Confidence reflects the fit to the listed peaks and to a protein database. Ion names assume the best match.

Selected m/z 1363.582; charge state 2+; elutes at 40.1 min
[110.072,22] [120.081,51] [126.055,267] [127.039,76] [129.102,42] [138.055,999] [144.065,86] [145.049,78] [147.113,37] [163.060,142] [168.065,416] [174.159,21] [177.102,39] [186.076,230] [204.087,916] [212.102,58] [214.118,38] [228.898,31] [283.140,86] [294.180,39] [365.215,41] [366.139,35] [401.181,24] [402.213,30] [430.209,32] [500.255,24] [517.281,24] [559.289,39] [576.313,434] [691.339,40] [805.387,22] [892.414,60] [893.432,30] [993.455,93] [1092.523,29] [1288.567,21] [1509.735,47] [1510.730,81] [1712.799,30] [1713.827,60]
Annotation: 147.113 (y1), 294.180 (y2), 365.215 (y3), 576.313 (y5), 691.339 (y6), 805.387 (y7), 892.414 (y8), 993.455 (y9), 1092.523 (y10), 517.281 (b5), 129.102 (y1-18), 559.289 (y5-17), 401.181 (b4-17), 500.255 (b5-17), 177.102 (a2), 138.055 (HexNAc fragment oxonium), 144.065 (HexNAc fragment oxonium), 168.065 (HexNAc-2H2O oxonium), 186.076 (HexNAc-H2O oxonium), 204.087 (HexNAc oxonium), 366.139 (HexHexNAc oxonium), 1509.735 (Y0), 1712.799 (Y1), 212.102 (int PN), 214.118 (int VN), 283.140 (int PNA), 430.209 (int PNAF), 120.081 (immonium F), 1510.730 (Y0 13C)
Candidates, best first:
* GFVN(HexNAc2Hex5)VTSNDPNAFK [0.90]
Modified residues: an N-glycan of composition HexNAc2Hex5 on N4
Chemical formula: C113H176N20O57
Theoretical neutral mass: 2725.1488 Da
Share of listed intensity explained: 84%

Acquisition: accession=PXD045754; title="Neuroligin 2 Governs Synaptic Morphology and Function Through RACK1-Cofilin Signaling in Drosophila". Organism(s): Drosophila melanogaster. Experimental condition: extract: affinity pull-down. The protease here was trypsin. Spectra were recorded on Q Exactive using HCD fragmentation.